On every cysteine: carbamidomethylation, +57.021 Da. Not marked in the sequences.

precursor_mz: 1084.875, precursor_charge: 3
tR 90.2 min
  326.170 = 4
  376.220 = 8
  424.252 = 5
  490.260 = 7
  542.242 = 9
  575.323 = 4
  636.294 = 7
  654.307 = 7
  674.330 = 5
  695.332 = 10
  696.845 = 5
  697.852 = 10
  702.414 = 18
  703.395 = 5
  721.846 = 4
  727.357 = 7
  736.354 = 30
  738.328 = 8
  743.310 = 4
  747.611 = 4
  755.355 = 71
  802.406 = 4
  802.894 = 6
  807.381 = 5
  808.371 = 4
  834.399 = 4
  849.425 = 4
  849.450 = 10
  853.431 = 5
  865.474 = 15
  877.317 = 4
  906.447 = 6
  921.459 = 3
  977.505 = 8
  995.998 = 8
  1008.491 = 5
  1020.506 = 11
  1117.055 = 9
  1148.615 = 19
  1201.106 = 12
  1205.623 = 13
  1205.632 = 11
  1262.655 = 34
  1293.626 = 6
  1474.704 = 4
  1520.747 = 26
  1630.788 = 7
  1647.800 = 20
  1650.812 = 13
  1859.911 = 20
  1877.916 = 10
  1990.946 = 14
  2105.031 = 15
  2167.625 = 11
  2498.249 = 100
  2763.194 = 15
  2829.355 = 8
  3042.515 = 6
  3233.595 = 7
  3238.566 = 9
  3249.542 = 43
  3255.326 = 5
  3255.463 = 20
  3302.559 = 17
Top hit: VNPIDDTPPAQNIDIQQMGGPWYLVNAASK [99%]
Elemental formula: C144H222N38O46S | Bonds covered: 15 of 29 | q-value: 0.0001 | Observed mass: 3251.603 Da
Labelled peaks: 376.22: y4, 490.26: y5, 702.41: y7, 865.47: y8, 1148.62: y10, 1205.63: y11, 1262.66: y12, 1877.92: y17, 996.00: y18 2+, 1117.06: y20 2+, 1201.11: y22 2+, 2498.25: y23, 2829.36: y26, 424.25: b4, 654.31: b6, 755.36: b7, 1020.51: b10, 1859.91: b17, 1990.95: b18, 636.29: b6-H2O, 738.33: b7-NH3, 834.40: b8-H2O, 727.36: a7, 326.17: int PID, 542.24: int PIDDT

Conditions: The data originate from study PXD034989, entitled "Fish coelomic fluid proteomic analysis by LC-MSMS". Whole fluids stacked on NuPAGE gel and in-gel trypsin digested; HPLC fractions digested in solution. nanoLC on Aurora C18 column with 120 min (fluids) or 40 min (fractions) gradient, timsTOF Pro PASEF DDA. The peptides come from proteins digested with trypsin. Measurements were performed with timsTOF Pro as the instrument.